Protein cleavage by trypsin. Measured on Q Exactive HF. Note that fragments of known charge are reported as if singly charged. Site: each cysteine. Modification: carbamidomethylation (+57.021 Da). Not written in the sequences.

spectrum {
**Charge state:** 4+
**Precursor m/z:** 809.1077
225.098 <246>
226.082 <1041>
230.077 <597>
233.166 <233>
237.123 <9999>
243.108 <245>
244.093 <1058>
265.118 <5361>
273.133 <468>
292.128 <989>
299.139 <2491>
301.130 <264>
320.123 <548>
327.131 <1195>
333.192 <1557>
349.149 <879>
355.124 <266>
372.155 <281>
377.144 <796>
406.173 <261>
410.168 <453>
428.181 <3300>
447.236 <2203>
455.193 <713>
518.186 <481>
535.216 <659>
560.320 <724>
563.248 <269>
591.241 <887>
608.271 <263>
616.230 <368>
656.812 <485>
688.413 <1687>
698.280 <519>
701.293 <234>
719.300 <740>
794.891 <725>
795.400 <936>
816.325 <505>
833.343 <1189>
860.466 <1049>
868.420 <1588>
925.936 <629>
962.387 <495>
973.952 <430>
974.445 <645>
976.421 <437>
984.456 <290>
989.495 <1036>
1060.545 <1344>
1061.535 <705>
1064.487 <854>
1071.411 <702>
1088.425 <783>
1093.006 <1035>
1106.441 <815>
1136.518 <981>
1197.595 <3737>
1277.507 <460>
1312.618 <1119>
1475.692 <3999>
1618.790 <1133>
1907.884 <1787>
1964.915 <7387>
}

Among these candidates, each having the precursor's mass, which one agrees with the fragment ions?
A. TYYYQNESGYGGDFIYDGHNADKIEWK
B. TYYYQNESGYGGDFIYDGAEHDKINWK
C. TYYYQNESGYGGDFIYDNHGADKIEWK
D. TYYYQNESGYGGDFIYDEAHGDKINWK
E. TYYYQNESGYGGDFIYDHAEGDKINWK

Answer E: TYYYQNESGYGGDFIYDHAEGDKINWK. Counting the matched b and y ions gives 20 for A, 23 for B, 20 for C, 24 for D and 26 for E.

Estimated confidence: near certain, 99%
Assignments: 226.082: NE-H2O internal; 230.077: GGD internal; 237.123: a2; 243.108: QN internal; 244.093: NE internal; 265.118: b2; 273.133: NW-CO internal; 292.128: YQ internal; 299.139: YY-CO internal; 301.130: NW internal; 320.123: GDF internal; 327.131: YY internal; 333.192: y2; 377.144: GGDF internal; 406.173: YQN internal; 410.168: b3-H2O; 428.181: b3; 447.236: y3; 455.193: YYQ internal; 535.216: YQNE internal; 560.320: y4; 563.248: a4; 591.241: b4; 656.812: y11(2+); 688.413: y5; 701.293: b5-H2O; 719.300: b5; 794.891: y13(2+); 816.325: b6-NH3; 833.343: b6; 860.466: y7; 868.420: y14(2+); 925.936: y15(2+); 962.387: b7; 973.952: y17-H2O(2+); 974.445: y17-NH3(2+); 989.495: y8; 1060.545: y9; 1064.487: y18(2+); 1088.425: b9-H2O; 1093.006: y19(2+); 1106.441: b9; 1136.518: y20(2+); 1197.595: y10; 1312.618: y11; 1475.692: y12; 1907.884: y16; 1964.915: y17